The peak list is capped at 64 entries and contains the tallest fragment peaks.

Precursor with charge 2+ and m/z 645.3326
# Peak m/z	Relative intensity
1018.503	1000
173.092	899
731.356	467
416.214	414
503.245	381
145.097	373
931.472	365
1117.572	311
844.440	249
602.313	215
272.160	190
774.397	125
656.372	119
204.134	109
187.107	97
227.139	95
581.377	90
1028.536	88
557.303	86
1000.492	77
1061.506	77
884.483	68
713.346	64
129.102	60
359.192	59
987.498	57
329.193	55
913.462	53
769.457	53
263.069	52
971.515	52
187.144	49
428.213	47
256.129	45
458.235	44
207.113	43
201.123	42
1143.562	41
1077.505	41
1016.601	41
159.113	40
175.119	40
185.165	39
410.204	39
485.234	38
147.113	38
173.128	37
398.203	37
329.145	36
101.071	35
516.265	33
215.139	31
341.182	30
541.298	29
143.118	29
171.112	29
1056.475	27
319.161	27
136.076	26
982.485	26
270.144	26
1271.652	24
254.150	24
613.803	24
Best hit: TAVSSIEVSPDGK - very strong, 99%
Modifications: none
Intensity explained: 77%
Backbone bonds with an ion: 11 of 12
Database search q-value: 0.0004
Precursor neutral mass: 1288.651 Da
Peak labels: 129.102 = y1-18, 143.118 = int(AV-28), 145.097 = a2, 147.113 = y1, 171.112 = int(AV), 173.092 = b2, 173.128 = int(SI-28), 187.107 = y2-17, 201.123 = int(SI), 204.134 = y2, 254.150 = b3-18, 272.160 = b3, 319.161 = y3, 341.182 = b4-18, 359.192 = b4, 398.203 = y4-18, 416.214 = y4, 428.213 = b5-18, 485.234 = y5-18, 503.245 = y5, 541.298 = b6-18, 602.313 = y6, 713.346 = y7-18, 731.356 = y7, 844.440 = y8, 913.462 = y9-18, 931.472 = y9, 1000.492 = y10-18, 1018.503 = y10, 1117.572 = y11, 1143.562 = b12

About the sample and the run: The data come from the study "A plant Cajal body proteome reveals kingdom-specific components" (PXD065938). The sample is from Nicotiana benthamiana. Recorded for this sample: material: leaf nuclear fractions and isolated Cajal bodies; extract: fluorescence-activated sorted nuclei and particles, crosslink reversed; method: label-free, Orbitrap Exploris 480, top20 HCD; pooled peak list. The sample was digested using trypsin. Fragments with a clear isotope pattern were recalculated as singly charged ions.